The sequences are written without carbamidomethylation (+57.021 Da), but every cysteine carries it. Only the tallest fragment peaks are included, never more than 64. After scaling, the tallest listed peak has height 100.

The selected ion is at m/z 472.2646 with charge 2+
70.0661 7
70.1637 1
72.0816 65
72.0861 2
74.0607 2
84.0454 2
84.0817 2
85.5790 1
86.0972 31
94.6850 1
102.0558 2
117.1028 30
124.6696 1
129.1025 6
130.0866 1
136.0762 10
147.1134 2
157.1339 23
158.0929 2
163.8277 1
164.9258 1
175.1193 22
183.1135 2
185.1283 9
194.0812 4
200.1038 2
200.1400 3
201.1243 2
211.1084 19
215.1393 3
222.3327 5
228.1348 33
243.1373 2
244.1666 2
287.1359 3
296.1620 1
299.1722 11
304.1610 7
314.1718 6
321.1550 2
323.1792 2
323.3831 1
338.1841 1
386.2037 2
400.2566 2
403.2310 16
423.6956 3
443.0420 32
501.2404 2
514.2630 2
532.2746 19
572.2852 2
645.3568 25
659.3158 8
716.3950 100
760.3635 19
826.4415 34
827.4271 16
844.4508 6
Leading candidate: VQALEVER
Certainty: 99%
Molecular formula: C40H70N12O14 | Calculated mass: 942.5134 Da | Intensity explained: 74% | Cleavages seen: 7 of 7 | From protein: Tropomyosin (BJF96_g1428, A0A2J8D5W4) | Protein positions: 123-130 | Neutral mass: 942.515 Da
Peak identities:
70.0661 7 n/a
70.1637 1 n/a
72.0816 65 Imm-V
72.0861 2 n/a
74.0607 2 n/a
84.0454 2 Imm-E-H2O
84.0817 2 n/a
85.5790 1 n/a
86.0972 31 Imm-L/I
94.6850 1 n/a
102.0558 2 Imm-E
117.1028 30 n/a
124.6696 1 n/a
129.1025 6 n/a
130.0866 1 n/a
136.0762 10 n/a
147.1134 2 n/a
157.1339 23 internal-AL-CO
158.0929 2 y(1)-NH3
163.8277 1 n/a
164.9258 1 n/a
175.1193 22 y(1)
183.1135 2 n/a
185.1283 9 internal-AL
194.0812 4 n/a
200.1038 2 internal-QA
200.1400 3 a(2)
201.1243 2 n/a
211.1084 19 b(2)-NH3
215.1393 3 n/a
222.3327 5 n/a
228.1348 33 b(2)
243.1373 2 n/a
244.1666 2 n/a
287.1359 3 y(2)-NH3
296.1620 1 internal-ALE-H2O
299.1722 11 b(3)
304.1610 7 y(2)
314.1718 6 internal-ALE
321.1550 2 n/a
323.1792 2 y(5)++
323.3831 1 n/a
338.1841 1 n/a
386.2037 2 y(3)-NH3
400.2566 2 n/a
403.2310 16 y(3)
423.6956 3 n/a
443.0420 32 n/a
501.2404 2 n/a
514.2630 2 y(4)-H2O
532.2746 19 y(4)
572.2852 2 n/a
645.3568 25 y(5)
659.3158 8 n/a
716.3950 100 y(6)
760.3635 19 n/a
826.4415 34 y(7)-H2O
827.4271 16 y(7)-NH3
844.4508 6 y(7)

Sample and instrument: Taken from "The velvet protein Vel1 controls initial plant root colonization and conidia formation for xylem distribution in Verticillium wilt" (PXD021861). The sample material stems from Verticillium dahliae JR2. Sample conditions: strain: JR2; material: mycelium; medium: potato dextrose medium; time: 72 h growth; extract: GFP-Trap affinity pull-down. Enzyme used for proteolysis: trypsin. Tandem mass spectra were obtained on Q Exactive HF. Multiply charged fragments may be listed at their singly charged m/z, since the data were charge-deconvoluted.